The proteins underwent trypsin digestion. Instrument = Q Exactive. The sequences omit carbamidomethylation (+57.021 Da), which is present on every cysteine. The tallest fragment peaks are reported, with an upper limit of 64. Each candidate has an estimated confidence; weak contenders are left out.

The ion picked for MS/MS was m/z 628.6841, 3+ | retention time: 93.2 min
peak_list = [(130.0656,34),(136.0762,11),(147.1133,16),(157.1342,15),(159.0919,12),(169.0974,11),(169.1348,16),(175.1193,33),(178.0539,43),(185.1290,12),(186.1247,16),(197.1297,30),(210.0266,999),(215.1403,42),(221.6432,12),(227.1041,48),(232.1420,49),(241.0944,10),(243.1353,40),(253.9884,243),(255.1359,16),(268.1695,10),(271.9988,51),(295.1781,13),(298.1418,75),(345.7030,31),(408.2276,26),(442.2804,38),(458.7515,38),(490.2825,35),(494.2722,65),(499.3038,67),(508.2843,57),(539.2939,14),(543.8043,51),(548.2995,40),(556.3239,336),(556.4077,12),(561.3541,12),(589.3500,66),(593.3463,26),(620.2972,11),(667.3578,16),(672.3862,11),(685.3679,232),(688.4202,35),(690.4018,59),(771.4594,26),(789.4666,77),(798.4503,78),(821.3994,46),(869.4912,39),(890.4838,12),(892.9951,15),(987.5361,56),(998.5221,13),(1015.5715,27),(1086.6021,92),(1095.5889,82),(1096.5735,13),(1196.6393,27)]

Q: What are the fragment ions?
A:
- y1, 175.12
- y2, 232.14
- y4, 442.28
- y4^2+, 221.64
- y5, 499.30
- y6, 556.32
- y7, 685.37
- y8, 798.45
- y9, 869.49
- y10, 998.52
- y11, 1095.59
- y11^2+, 548.30
- y12, 1196.64
- y18^2+, 893.00
- b2, 197.13
- b3, 268.17
- b6, 589.35
- b6^2+, 295.18
- b7, 688.42
- b8, 789.47
- b10, 1015.57
- b10^2+, 508.28
- b11, 1086.60
- b11^2+, 543.80
- y6-NH3, 539.29
- y7-H2O, 667.36
- b8-H2O, 771.46
- a2, 169.13
- a6, 561.35
- internal AI-CO, 157.13
- internal PA, 169.10
- internal AI, 185.13
- internal LE-CO, 215.14
- internal PE, 227.10
- internal LE, 243.14
- internal PEA, 298.14
- internal PAAIH, 490.28

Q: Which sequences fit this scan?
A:
#1 VPAAIHVTPEALEGGPIGR (very high)